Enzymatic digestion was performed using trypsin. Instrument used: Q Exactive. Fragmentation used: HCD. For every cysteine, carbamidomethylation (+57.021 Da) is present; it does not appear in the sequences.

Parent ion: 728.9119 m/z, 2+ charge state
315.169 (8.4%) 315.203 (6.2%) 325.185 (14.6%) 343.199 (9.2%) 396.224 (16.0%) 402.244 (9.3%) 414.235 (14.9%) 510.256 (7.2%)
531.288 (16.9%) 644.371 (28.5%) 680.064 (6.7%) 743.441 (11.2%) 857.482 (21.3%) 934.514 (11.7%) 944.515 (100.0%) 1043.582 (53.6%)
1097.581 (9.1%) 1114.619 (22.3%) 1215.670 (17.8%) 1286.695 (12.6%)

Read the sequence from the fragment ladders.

With a charge of 2+, the precursor at m/z 728.9119 amounts to 1455.809 Da as a neutral molecule.

Here is the y series, read from the C-terminus and starting from water plus a proton (19.018):
y 402.244: +383.226 = an unresolved gap
y 531.288: +129.044 = E
y 644.371: +113.083 = L/I
y 743.441: +99.070 = V
y 857.482: +114.041 = N
y 944.515: +87.033 = S
y 1043.582: +99.067 = V
y 1114.619: +71.037 = A
y 1215.670: +101.051 = T
y 1286.695: +71.025 = A
Delta mass, final y ion to intact peptide (MH+): 170.12 = a gap (could be A + V, or G + L/I, in either order)

b series from the N-terminal end, starting value H+ (1.007):
b 343.199: +342.192 = a gap (could be R + W, in either order)
b 414.235: +71.036 = A

These steps get as far as [170.12 Da]ATAVSNVLE[383.226 Da], leaving the gaps open. L is written for L/I.

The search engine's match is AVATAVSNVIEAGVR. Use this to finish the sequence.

- AV: calculated 170.106, observed 170.12
- AGVR: calculated 383.228, observed 383.226
The whole peptide comes to 1455.805 Da, against 1455.809 measured.

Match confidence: near certain
Peak identities:
ion	m/z
y4	402.244
y5 +E	531.288
y6 +I	644.371
y7 +V	743.441
y8 +N	857.482
y9 +S	944.515
y10 +V	1043.582
y11 +A	1114.619
y12 +T	1215.670
y13 +A	1286.695
b4	343.199
b5 +A	414.235
y11-17	1097.581
b4-18	325.185
b5-18	396.224
a4	315.203